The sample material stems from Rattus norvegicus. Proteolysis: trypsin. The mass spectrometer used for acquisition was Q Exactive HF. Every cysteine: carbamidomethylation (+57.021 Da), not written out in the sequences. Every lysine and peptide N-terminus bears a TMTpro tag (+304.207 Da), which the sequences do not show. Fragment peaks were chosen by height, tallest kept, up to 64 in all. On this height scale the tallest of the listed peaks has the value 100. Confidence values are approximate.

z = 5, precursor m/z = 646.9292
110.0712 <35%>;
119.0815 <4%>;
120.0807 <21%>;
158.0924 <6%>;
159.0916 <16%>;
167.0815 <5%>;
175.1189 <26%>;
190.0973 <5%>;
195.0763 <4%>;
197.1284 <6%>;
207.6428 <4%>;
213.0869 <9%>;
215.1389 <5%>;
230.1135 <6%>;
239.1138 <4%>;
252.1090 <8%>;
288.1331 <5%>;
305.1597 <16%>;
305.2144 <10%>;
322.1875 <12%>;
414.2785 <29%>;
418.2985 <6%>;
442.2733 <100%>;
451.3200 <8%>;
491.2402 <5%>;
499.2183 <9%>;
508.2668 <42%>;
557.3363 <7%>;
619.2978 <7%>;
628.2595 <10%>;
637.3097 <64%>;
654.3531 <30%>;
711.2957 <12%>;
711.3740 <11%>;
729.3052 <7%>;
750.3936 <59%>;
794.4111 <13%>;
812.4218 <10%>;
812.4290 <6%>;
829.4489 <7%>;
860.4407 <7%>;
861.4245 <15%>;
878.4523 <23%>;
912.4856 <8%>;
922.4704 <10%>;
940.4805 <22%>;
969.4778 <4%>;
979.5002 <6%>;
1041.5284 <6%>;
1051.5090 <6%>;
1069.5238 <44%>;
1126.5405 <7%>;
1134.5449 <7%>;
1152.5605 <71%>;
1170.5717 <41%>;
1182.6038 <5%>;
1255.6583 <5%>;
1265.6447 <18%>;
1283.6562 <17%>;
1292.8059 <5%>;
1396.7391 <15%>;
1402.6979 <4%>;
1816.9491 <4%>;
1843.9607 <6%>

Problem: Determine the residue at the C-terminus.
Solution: Arginine, symbol R.

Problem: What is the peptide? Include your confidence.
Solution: HPN[Deamidated]GTQETILLNHTFNETQIEWFR (secure, 98%)

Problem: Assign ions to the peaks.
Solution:
110.07 imm. H
120.08 imm. F
158.09 y1-NH3
159.09 imm. W
175.12 y1
197.13 internal-TI-H2O
213.09 internal-PN[Deamidated]
215.14 internal-TI
230.11 internal-TQ
239.11 internal-HT
252.11 internal-NH
305.16 y2-NH3
305.21 cleaved tag
322.19 y2
414.28 a1
442.27 b1
491.24 y3-NH3
499.22 internal-PN[Deamidated]GTQ
508.27 y3
619.30 y4-H2O
628.26 internal-PN[Deamidated]GTQE
637.31 y4
654.35 b3
711.37 b4
750.39 y5
794.41 b5-H2O
812.42 b5
860.44 y6-H2O
861.42 y6-NH3
878.45 y6
912.49 a6
922.47 b6-H2O
940.48 b6
979.50 y7
1041.53 a7
1051.51 b7-H2O
1069.52 b7
1152.56 b8-H2O
1170.57 b8
1255.66 a9
1265.64 b9-H2O
1283.66 b9
1396.74 b10
1843.96 b14-H2O

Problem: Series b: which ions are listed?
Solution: b1, b3, b4, b5, b6, b7, b8, b9 and b10.

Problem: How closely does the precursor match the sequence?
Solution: From the calculated m/z, 646.9296, an error of -0.6 ppm follows.